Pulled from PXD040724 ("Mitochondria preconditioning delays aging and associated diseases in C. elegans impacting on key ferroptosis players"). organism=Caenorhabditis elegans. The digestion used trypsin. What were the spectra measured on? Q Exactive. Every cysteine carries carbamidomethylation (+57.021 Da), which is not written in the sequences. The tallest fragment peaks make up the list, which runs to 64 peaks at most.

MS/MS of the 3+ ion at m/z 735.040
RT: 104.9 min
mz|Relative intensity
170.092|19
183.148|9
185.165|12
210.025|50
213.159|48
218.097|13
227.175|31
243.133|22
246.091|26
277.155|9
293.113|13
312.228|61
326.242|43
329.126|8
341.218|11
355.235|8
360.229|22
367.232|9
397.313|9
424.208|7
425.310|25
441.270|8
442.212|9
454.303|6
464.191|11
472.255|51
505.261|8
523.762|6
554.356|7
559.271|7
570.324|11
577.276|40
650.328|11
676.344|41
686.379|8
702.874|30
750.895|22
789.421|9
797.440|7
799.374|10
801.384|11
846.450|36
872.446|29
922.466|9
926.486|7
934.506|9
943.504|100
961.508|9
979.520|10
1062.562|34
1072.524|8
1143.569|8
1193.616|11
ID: NMTILEKTEAEPGLVICER [firm, 99%]
Modifications: only the fixed ones
Intensity explained: 42%
Bonds covered: 8 of 18
Ion assignments: 218.097 a2, 246.091 b2, 326.242 internal LVI, 329.126 b3-H2O, 367.232 internal PGLV, 442.212 b4-H2O, 464.191 y3, 472.255 y8++, 577.276 y4, 676.344 y5, 789.421 y6, 846.450 y7, 872.446 y15++, 943.504 y8, 979.520 y17++